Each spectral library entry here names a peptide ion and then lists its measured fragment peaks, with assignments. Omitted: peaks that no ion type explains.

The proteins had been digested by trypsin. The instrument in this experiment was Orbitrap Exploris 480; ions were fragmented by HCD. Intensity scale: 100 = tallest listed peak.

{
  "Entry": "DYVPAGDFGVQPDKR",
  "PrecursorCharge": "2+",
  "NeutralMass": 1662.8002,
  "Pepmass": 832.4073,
  "mz": [1286.65,643.83,279.10,251.10,303.21,946.51,1118.56,515.29,341.14,799.44,1189.60,175.12,643.35,595.30,141.10,169.10,693.37,559.78,226.12,136.08,1061.53,378.17,228.13,634.82,1269.62,488.22,742.42,1268.65,626.32,473.76,1385.71,120.08,475.22,197.13,823.89,625.35,244.09,200.14],
  "abundance": [100,90,70,61,42,23,20,18,18,16,15,11,10,10,8,8,7,7,7,7,6,6,5,5,5,4,3,3,3,3,3,2,2,2,1,1,1,1],
  "ann": ["y12","y12^2","b2","a2","y2","y8","y10","y4","int QPD","y7","y11","y1","y5","y11^2","int PA-28","int PA","y13^2","y10^2","int QP","Imm-Y","y9","b3","int VQ","y12-18^2","y12-17","int PAGDF","y6","y12-18","y5-17","y8^2","y13","Imm-F","b4","int VP","prec-17^2","y5-18","int AGD","int VQ-28"]
}
Match confidence: very strong, 99%

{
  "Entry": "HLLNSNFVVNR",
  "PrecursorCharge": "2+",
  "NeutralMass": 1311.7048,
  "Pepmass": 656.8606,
  "mz": [1062.57,223.16,251.15,949.48,1175.65,835.44,346.22,175.12,1045.54,648.35,647.85,748.41,364.23,932.46,634.36,199.18,388.23,487.30,289.16,1158.62,272.13,478.28,826.42,1044.56,120.08,925.49,227.17,158.09,731.39,371.20,228.13,1024.55,931.48,679.35],
  "abundance": [100,67,61,35,34,20,19,11,8,6,5,5,5,4,4,3,3,3,3,3,3,2,2,2,2,2,2,1,1,1,1,1,1,1],
  "ann": ["y9","a2","b2","y8","y10","y7","b3-18","y1","y9-17","prec-17^2","prec-18^2","y6","b3","y8-17","y5","int LL-28","y3","y4","y2","y10-17","y2-17","b4","b7","y9-18","Imm-F","b8","int LL","y1-17","y6-17","y3-17","int LN","b9","y8-18","b6"]
}
Match confidence: very strong, 99%

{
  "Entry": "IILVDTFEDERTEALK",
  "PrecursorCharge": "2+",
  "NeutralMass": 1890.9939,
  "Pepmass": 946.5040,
  "mz": [227.18,199.18,1453.68,340.26,1552.75,1665.84,833.42,1338.65,846.47,147.11,1237.61,185.16,1090.54,260.20,776.88,129.10,961.49,130.09,328.19,669.83,1436.66,213.16,727.34,331.23,1632.81,1435.67,717.43,890.47,1745.89,889.96,1534.75,326.24,1535.73,1648.82,938.00,411.33,824.41,439.33,1320.64,1072.53,429.23,554.36,937.49,1717.90,561.32,120.08,768.37,460.28,441.27,316.15],
  "abundance": [100,72,58,42,32,27,25,24,22,19,17,14,13,10,10,10,9,9,9,8,8,7,7,7,6,6,6,6,5,5,5,4,4,4,4,3,3,3,3,3,3,2,2,2,2,2,2,2,2,2],
  "ann": ["b2","a2","y12","b3","y13","y14","y14^2","y11","y7","y1","y10","int LV-28","y9","y2","y13^2","y1-18","y8","y1-17","int LVD","y11^2","y12-17","int LV","y12^2","y3","b14","y12-18","y6","y15^2 isotope","b15","y15^2","y13-18","int ILV","y13-17","y14-17","prec-17^2","a4","y14-18^2","b4","y11-18","y9-18","int LVDT","b5","prec-18^2","a15","y5","Imm-F","y13-17^2","y4","int ILVD","int VDT"]
}
Match confidence: very strong, 99%

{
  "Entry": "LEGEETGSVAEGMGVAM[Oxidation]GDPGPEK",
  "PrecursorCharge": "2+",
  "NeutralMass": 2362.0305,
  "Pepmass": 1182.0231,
  "mz": [527.28,1461.64,1261.56,917.40,1073.50,1397.64,1390.60,1197.55,373.21,846.37,316.11,243.13,699.33,187.07,1009.50,853.40,509.27,785.33,1326.61,1704.77,215.14,430.23,429.20,1560.71,300.16,884.40,298.10,1647.73,445.16,1640.77,1204.53,1141.51,803.35,558.24,1805.80,401.20,955.44,417.16,1496.71,1016.47,698.30,973.45,716.31,902.42,259.09,1372.57,659.29,1102.49,540.23,1140.54,1741.81,530.25,641.28,213.09,270.11,1084.47,147.11,241.08,731.33,227.10,1243.55,631.29,231.10],
  "abundance": [100,19,19,15,12,10,10,9,9,8,8,7,7,6,6,5,5,5,5,5,5,5,5,4,4,4,4,4,4,4,3,3,3,3,3,3,3,3,3,3,2,2,2,2,2,2,2,2,2,2,2,2,2,2,2,2,2,2,2,1,1,1,1],
  "ann": ["y5","y15","y13","y9","y11","y15-64","y14","y13-64","y3","y8","int EGE","b2","y7","int EG","y11-64","y9-64","y5-18","b8-18","y14-64","y18","a2","y4","b4","y16","b3","b9-18","int EGE-18","y17","int EGEE","y18-64","y12","b12-18","b8","b5","y19","a4","b10-18","int GEET","y16-64","y10","b7-18","b10","b7","b9","int EE","y14-18","b6","b11","b5-18","y12-64","y19-64","a5","b6-18","int DP","int GDP","b11-18","y1","int EE-18","y15^2","int PE","y13-18","a6","int ET"]
}
Match confidence: very strong, 99%